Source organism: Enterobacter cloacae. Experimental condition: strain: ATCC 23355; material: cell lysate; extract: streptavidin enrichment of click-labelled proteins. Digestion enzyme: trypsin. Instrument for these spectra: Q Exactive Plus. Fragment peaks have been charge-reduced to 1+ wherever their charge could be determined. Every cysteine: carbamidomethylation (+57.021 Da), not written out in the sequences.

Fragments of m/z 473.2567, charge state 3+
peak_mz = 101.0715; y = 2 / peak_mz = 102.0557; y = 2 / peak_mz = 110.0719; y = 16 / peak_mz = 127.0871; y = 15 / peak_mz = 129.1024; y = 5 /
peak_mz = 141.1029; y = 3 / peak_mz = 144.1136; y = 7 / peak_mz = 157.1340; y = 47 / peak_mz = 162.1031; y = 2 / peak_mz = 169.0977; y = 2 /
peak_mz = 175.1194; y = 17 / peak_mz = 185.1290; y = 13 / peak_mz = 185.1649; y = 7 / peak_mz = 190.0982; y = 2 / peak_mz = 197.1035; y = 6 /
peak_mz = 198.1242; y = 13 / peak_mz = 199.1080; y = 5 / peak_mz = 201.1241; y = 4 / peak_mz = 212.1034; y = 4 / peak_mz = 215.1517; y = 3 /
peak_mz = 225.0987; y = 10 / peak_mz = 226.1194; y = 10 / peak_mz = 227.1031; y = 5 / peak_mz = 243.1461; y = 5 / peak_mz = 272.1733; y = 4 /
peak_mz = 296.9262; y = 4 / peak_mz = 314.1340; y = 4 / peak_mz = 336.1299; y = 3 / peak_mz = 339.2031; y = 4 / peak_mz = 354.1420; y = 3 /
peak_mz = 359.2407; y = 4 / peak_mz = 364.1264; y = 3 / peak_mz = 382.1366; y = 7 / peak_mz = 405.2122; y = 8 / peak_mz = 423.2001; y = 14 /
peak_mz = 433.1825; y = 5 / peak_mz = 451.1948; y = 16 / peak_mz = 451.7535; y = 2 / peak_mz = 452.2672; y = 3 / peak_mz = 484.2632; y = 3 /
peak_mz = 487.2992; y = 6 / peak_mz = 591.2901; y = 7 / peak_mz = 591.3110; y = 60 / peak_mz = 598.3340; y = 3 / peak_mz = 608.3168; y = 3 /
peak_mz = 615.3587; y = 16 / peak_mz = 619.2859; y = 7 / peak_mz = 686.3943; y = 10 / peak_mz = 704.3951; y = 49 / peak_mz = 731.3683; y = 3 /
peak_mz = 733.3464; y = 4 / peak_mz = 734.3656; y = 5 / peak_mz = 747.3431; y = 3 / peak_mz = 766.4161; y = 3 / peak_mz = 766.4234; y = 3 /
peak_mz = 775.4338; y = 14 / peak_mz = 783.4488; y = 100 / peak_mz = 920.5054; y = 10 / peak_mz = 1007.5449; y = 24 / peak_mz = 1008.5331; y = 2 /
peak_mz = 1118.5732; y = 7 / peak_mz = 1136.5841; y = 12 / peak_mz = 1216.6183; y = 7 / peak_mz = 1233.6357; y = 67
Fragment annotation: 175.1194 is y1, 359.2407 is y3, 487.2992 is y4, 615.3587 is y5, 686.3943 is y6, 783.4488 is y7, 920.5054 is y8, 1007.5449 is y9, 1136.5841 is y10, 1233.6357 is y11, 185.1290 is b2, 598.3340 is y5-NH3, 766.4234 is y7-NH3, 1118.5732 is y10-H2O, 1216.6183 is y11-NH3, 608.3168 is y11-H2O^2+, 157.1340 is a2, 141.1029 is PA-CO internal, 169.0977 is PA internal, 197.1035 is SH-CO internal, 199.1080 is PE-CO internal, 225.0987 is SH internal, 227.1031 is PE internal, 314.1340 is PES internal, 336.1299 is ESH-H2O internal, 354.1420 is ESH internal, 451.1948 is PESH internal, 619.2859 is PESHPA internal, 101.0715 is immonium Q, 102.0557 is immonium E, 110.0719 is immonium H
Hits:
1. ALPESHPAQQALR, probability 0.99
PTMs: none
Chemical formula: C61H100N20O19
Bonds covered: 10 of 12
Neutral mass: 1416.748 Da